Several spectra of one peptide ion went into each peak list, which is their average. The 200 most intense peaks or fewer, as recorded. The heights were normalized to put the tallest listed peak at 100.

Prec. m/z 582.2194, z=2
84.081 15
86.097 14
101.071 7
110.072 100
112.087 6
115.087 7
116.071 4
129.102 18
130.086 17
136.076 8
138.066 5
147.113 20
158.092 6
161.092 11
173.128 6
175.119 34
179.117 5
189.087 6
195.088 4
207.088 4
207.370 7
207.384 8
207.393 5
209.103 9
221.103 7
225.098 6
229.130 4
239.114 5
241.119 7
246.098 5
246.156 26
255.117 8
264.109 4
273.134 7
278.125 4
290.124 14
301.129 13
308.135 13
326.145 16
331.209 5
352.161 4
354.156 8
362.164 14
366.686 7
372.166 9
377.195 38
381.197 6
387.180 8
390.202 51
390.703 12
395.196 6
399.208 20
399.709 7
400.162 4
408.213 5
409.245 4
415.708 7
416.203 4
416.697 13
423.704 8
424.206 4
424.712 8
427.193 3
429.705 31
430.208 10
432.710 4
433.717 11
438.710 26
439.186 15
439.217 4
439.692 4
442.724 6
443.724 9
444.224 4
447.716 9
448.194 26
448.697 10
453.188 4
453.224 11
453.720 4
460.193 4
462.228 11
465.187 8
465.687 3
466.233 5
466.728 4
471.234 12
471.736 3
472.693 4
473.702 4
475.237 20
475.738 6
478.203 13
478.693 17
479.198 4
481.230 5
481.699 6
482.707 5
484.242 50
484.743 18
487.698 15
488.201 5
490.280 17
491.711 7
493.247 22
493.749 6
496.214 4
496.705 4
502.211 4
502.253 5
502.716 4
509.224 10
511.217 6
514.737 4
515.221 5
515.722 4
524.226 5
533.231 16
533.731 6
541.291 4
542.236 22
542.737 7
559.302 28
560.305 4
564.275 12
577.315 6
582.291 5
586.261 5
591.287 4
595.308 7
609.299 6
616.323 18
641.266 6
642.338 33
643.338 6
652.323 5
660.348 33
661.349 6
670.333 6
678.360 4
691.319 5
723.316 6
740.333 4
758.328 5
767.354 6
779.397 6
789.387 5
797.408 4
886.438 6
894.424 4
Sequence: T[Phospho]SHTS[Phospho]IMAR
Confidence: tentative, 50%
Runners-up: T[Phospho]SHT[Phospho]SIMAR (doubtful, 35%); TS[Phospho]HTS[Phospho]IMAR (doubtful, 5%); TS[Phospho]HT[Phospho]SIMAR (doubtful, 5%)
Source protein: Phosphoenolpyruvate-protein phosphotransferase (ptsI, P08839)
Fragment annotation, assuming the first:
y1: 175.119
y2: 246.156
y3: 377.195
y4: 490.280
y6: 758.328
y7²⁺: 448.194
y8²⁺: 491.711
y1-NH3: 158.092
y2-NH3: 229.130
y5-H3PO4: 559.302
y6-H3PO4: 660.348
y7-H3PO4: 797.408
y7-H3PO4²⁺: 399.208
y7-H2O²⁺: 439.186
y8-H3PO4²⁺: 442.724
b3-H3PO4: 308.135
precursor-H3PO4²⁺: 533.231
int SHT: 326.145
Imm-L/I: 86.097
Imm-H: 110.072
Imm-R-NH3: 112.087
y7-H3PO4²⁺ isotope: 399.709
y7-H2O²⁺ isotope: 439.692
y7²⁺ isotope: 448.697
precursor-H3PO4²⁺ isotope: 533.731
y5-H3PO4 isotope: 560.305
y6-H3PO4 isotope: 661.349

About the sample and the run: Source species: Escherichia coli. For these spectra the fragmentation method was HCD.